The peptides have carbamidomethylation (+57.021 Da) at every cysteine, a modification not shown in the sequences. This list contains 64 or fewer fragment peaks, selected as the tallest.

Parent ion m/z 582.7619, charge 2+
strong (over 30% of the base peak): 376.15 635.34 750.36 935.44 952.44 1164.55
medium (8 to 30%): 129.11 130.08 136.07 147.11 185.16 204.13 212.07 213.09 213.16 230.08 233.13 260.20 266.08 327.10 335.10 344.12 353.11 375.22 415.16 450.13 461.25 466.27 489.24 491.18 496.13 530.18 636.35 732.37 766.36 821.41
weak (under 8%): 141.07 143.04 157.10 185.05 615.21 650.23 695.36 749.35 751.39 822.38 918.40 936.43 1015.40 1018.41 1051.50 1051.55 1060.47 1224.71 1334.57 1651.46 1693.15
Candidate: DNNADPYDIK
Estimated probability: 0.99
Molecular formula: C49H73N13O20 | Theoretical neutral mass: 1163.5095 Da | Precursor mass error: -0.2 ppm | Matched intensity: 42% | Order not shown by the fragments: D1-N2, P6-Y7
Explained peaks: 147.11 [y1]; 212.07 [b2-H2O]; 230.08 [b2]; 260.20 [y2]; 327.10 [b3-NH3]; 344.12 [b3]; 375.22 [y3]; 415.16 [b4]; 491.18 [internal-DPYD]; 530.18 [b5]; 635.34 [y5]; 732.37 [y6-H2O]; 750.36 [y6]; 821.41 [y7]; 935.44 [y8]; 1018.41 [b9]

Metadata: Sample conditions: organism: Physcomitrella patens. The enzyme used for digestion was trypsin. Tandem mass spectra were obtained on TripleTOF 5600.